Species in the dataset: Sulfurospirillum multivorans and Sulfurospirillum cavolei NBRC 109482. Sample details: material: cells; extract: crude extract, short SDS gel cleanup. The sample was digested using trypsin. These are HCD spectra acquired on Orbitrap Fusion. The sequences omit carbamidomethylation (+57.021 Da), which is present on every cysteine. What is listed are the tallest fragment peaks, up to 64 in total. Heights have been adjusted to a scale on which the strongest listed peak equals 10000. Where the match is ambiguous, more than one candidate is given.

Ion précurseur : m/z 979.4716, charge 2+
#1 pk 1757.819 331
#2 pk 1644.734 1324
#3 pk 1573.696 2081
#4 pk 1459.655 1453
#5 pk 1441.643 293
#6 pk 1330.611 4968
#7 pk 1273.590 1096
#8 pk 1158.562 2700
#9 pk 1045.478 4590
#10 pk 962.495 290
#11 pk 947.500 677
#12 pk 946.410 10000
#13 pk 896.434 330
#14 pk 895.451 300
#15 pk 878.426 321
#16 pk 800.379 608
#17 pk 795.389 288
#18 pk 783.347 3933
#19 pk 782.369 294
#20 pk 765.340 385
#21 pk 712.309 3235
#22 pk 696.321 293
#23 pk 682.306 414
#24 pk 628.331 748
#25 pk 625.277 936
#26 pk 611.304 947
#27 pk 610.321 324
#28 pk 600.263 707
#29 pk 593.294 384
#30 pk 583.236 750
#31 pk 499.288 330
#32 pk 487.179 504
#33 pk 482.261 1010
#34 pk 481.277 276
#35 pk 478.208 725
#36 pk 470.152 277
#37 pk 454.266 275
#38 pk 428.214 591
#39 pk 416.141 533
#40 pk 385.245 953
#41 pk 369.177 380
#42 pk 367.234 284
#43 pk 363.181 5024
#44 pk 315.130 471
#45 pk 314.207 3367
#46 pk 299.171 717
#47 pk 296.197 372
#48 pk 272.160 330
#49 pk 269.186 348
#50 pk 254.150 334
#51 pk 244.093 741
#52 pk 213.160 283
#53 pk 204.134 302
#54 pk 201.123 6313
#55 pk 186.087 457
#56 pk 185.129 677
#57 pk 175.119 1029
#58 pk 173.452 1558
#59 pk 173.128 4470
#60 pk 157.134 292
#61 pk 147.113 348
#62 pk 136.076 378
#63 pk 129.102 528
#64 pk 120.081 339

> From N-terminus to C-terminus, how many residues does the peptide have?
The peptide is 18 residues long.

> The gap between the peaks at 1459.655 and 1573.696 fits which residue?
Gap: 114.041 | Match: asparagine (N) | Residue mass: 114.043

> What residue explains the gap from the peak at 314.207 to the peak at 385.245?
The interval measures 71.038 and matches alanine (A), residue mass 71.037.

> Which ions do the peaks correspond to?
F immonium = 120.081; Y immonium = 136.076; LA-CO internal = 157.134; a2 = 173.128; y1 = 175.119; LA internal = 185.129; AN internal = 186.087; b2 = 201.123; VL internal = 213.160; NE internal = 244.093; b3-H2O = 296.197; LAN internal = 299.171; b3 = 314.207; ANE internal = 315.130; y3 = 363.181; b4-H2O = 367.234; b4 = 385.245; NEGD internal = 416.141; LANE internal = 428.214; y4 = 478.208; b5-H2O = 481.277; b5-NH3 = 482.261; b5 = 499.288; b6-H2O = 610.321; b6-NH3 = 611.304; y5 = 625.277; b6 = 628.331; y6 = 712.309; y7-H2O = 765.340; b8-H2O = 782.369; y7 = 783.347; b8 = 800.379; b9-H2O = 895.451; b9-NH3 = 896.434; y8 = 946.410; y9 = 1045.478; y10 = 1158.562; y11 = 1273.590; y12 = 1330.611; y13-H2O = 1441.643; y13 = 1459.655; y14 = 1573.696; y15 = 1644.734; y16 = 1757.819

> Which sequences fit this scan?
1. TVLANEGDLVYASFDGMR [secure]

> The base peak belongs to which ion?
The peak at m/z 946.410 comes from y8, that is, the last 8 residues (YASFDGMR), charge 1+.

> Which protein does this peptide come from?
Periplasmic protein (SMUL_0619, A0AA86AK18, Sulfurospirillum multivorans), residues 93 to 110.

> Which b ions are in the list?
b2, b3, b4, b5, b6 and b8.

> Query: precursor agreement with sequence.
Theoretical m/z = 979.4698, thus error = +1.8 ppm.